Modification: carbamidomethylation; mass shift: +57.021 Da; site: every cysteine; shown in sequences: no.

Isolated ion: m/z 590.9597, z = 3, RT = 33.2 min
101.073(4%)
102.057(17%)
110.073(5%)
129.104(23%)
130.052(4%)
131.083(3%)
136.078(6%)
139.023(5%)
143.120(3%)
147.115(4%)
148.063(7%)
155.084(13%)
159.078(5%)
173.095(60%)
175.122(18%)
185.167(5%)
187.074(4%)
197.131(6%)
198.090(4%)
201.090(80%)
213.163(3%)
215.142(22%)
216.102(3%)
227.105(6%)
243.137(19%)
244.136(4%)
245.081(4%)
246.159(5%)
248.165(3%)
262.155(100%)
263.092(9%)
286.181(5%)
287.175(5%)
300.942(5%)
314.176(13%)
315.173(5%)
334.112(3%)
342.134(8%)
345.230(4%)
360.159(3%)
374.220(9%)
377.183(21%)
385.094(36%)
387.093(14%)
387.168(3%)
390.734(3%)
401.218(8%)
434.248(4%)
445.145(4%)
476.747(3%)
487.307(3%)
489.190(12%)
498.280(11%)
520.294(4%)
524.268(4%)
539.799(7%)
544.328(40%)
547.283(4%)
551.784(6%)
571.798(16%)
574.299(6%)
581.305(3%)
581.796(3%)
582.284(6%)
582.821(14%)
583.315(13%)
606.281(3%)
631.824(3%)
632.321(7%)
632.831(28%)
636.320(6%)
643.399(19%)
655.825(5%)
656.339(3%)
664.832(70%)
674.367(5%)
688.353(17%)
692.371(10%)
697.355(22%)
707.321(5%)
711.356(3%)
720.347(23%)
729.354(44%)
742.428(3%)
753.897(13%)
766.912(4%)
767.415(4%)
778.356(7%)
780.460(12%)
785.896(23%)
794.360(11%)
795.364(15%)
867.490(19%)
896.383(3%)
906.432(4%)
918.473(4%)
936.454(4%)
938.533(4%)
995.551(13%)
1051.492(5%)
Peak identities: 175.12 is y1, 246.16 is y2, 374.22 is y3, 487.31 is y4, 544.33 is y5, 643.40 is y6, 780.46 is y7, 390.73 is y7++, 867.49 is y8, 434.25 is y8++, 938.53 is y9, 995.55 is y10, 498.28 is y10++, 571.80 is y11++, 636.32 is y12++, 664.83 is y13++, 729.35 is y14++, 785.90 is y15++, 524.27 is y15+++, 201.09 is b2, 314.18 is b3, 539.80 is y11-CH4SO++, 632.83 is y13-CH4SO++, 655.83 is y13-H2O++, 697.36 is y14-CH4SO++, 720.35 is y14-H2O++, 753.90 is y15-CH4SO++, 173.10 is a2, 286.18 is a3, 131.08 is int. AS-CO, 159.08 is int. AS, 187.07 is int. EG, 198.09 is int. GAS-H2O, 215.14 is int. EI-CO, 216.10 is int. GAS, 243.14 is int. EI, 334.11 is int. GEM[+15.9949], 101.07 is Imm-Q, 102.06 is Imm-E, 110.07 is Imm-H
Matches: {"AEIEGEM[+15.9949]GASHVGLQAR": 0.99}
Modifications: oxidation on M7; Mass error: +11.6 ppm; Taxon: Carnobacterium divergens; Stretches of unproven order: A1-E2

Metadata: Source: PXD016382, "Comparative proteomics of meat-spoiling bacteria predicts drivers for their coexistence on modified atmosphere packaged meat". Sample conditions: material: bacterial cells; medium: meat simulation medium; time: exponential growth phase. Proteins were subjected to digestion with trypsin. Peptides were fragmented with HCD and the spectra were recorded on Q Exactive HF-X.